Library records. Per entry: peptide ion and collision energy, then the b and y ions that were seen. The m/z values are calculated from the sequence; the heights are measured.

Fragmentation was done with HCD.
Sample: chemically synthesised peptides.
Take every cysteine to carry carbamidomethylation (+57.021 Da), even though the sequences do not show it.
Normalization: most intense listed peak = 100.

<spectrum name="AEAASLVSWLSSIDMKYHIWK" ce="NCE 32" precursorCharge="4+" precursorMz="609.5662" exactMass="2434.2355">
<peaks>
<p m_z="147.113" I="13" label="y1"/>
<p m_z="201.087" I="60" label="b2"/>
<p m_z="272.124" I="25" label="b3"/>
<p m_z="333.192" I="42" label="y2"/>
<p m_z="343.161" I="6" label="b4"/>
<p m_z="430.193" I="7" label="b5"/>
<p m_z="446.276" I="12" label="y3"/>
<p m_z="503.271" I="11" label="y7++"/>
<p m_z="543.277" I="18" label="b6"/>
<p m_z="560.784" I="6" label="y8++"/>
<p m_z="583.335" I="11" label="y4"/>
<p m_z="617.326" I="11" label="y9++"/>
<p m_z="642.346" I="8" label="b7"/>
<p m_z="660.842" I="23" label="y10++"/>
<p m_z="698.368" I="3" label="y17+++"/>
<p m_z="704.358" I="100" label="y11++"/>
<p m_z="729.378" I="7" label="b8"/>
<p m_z="746.398" I="18" label="y5"/>
<p m_z="760.900" I="75" label="y12++"/>
<p m_z="845.429" I="5" label="b16++"/>
<p m_z="853.940" I="28" label="y13++"/>
<p m_z="874.493" I="8" label="y6"/>
<p m_z="897.456" I="69" label="y14++"/>
<p m_z="946.990" I="20" label="y15++"/>
<p m_z="1003.532" I="5" label="y16++"/>
<p m_z="1005.534" I="12" label="y7"/>
<p m_z="1047.048" I="6" label="y17++"/>
<p m_z="1120.561" I="16" label="y8"/>
<p m_z="1233.645" I="5" label="y9"/>
<p m_z="1320.677" I="8" label="y10"/>
<p m_z="1407.709" I="13" label="y11"/>
</peaks>
</spectrum>

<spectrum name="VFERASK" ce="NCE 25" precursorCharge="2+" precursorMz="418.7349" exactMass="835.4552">
<peaks>
<p m_z="147.113" I="13" label="y1"/>
<p m_z="234.145" I="4" label="y2"/>
<p m_z="247.144" I="17" label="b2"/>
<p m_z="305.182" I="2" label="y3"/>
<p m_z="369.201" I="39" label="y6++"/>
<p m_z="461.283" I="12" label="y4"/>
<p m_z="532.288" I="4" label="b4"/>
<p m_z="590.326" I="89" label="y5"/>
<p m_z="603.325" I="6" label="b5"/>
<p m_z="690.357" I="24" label="b6"/>
<p m_z="737.394" I="100" label="y6"/>
</peaks>
</spectrum>

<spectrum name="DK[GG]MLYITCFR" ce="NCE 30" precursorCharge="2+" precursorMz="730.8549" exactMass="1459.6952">
<peaks>
<p m_z="175.119" I="6" label="y1"/>
<p m_z="322.187" I="4" label="y2"/>
<p m_z="358.172" I="22" label="b2"/>
<p m_z="482.218" I="10" label="y3"/>
<p m_z="489.213" I="31" label="b3"/>
<p m_z="583.266" I="44" label="y4"/>
<p m_z="602.297" I="16" label="b4"/>
<p m_z="673.341" I="7" label="y9++"/>
<p m_z="696.350" I="50" label="y5"/>
<p m_z="765.360" I="11" label="b5"/>
<p m_z="859.413" I="100" label="y6"/>
<p m_z="878.444" I="7" label="b6"/>
<p m_z="972.497" I="85" label="y7"/>
<p m_z="1103.538" I="98" label="y8"/>
</peaks>
</spectrum>

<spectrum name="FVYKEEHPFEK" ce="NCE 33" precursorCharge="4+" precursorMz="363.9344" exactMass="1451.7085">
<peaks>
<p m_z="147.113" I="81" label="y1"/>
<p m_z="247.144" I="18" label="b2"/>
<p m_z="260.642" I="49" label="y4++"/>
<p m_z="276.155" I="31" label="y2"/>
<p m_z="402.865" I="4" label="y9+++"/>
<p m_z="423.224" I="44" label="y3"/>
<p m_z="458.214" I="6" label="y7++"/>
<p m_z="520.277" I="100" label="y4"/>
<p m_z="522.261" I="26" label="y8++"/>
<p m_z="603.793" I="8" label="y9++"/>
<p m_z="657.336" I="10" label="y5"/>
<p m_z="786.378" I="13" label="y6"/>
<p m_z="915.421" I="28" label="y7"/>
</peaks>
</spectrum>

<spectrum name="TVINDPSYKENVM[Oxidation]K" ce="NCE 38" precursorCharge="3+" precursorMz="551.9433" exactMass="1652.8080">
<peaks>
<p m_z="147.113" I="30" label="y1"/>
<p m_z="201.123" I="100" label="b2"/>
<p m_z="294.148" I="38" label="y2"/>
<p m_z="314.207" I="2" label="b3"/>
<p m_z="382.702" I="2" label="y6++"/>
<p m_z="393.217" I="8" label="y3"/>
<p m_z="464.234" I="5" label="y7++"/>
<p m_z="507.260" I="15" label="y4"/>
<p m_z="507.750" I="9" label="y8++"/>
<p m_z="543.277" I="3" label="b5"/>
<p m_z="556.276" I="93" label="y9++"/>
<p m_z="613.790" I="9" label="y10++"/>
<p m_z="631.307" I="2" label="b11++"/>
<p m_z="636.302" I="21" label="y5"/>
<p m_z="670.811" I="12" label="y11++"/>
<p m_z="727.362" I="7" label="b7"/>
<p m_z="764.397" I="20" label="y6"/>
<p m_z="927.460" I="11" label="y7"/>
<p m_z="1014.492" I="14" label="y8"/>
<p m_z="1111.545" I="25" label="y9"/>
<p m_z="1226.572" I="4" label="y10"/>
<p m_z="1340.615" I="2" label="y11"/>
</peaks>
</spectrum>

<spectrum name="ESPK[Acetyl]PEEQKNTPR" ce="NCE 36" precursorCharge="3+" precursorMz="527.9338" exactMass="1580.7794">
<peaks>
<p m_z="175.119" I="4" label="y1"/>
<p m_z="217.082" I="4" label="b2"/>
<p m_z="272.172" I="10" label="y2"/>
<p m_z="308.182" I="3" label="y5++"/>
<p m_z="372.212" I="2" label="y6++"/>
<p m_z="373.219" I="10" label="y3"/>
<p m_z="436.733" I="4" label="y7++"/>
<p m_z="487.262" I="35" label="y4"/>
<p m_z="501.254" I="9" label="y8++"/>
<p m_z="549.781" I="100" label="y9++"/>
<p m_z="615.357" I="17" label="y5"/>
<p m_z="634.833" I="16" label="y10++"/>
<p m_z="683.360" I="9" label="y11++"/>
<p m_z="743.416" I="11" label="y6"/>
<p m_z="872.458" I="15" label="y7"/>
<p m_z="1001.501" I="8" label="y8"/>
<p m_z="1098.554" I="38" label="y9"/>
</peaks>
</spectrum>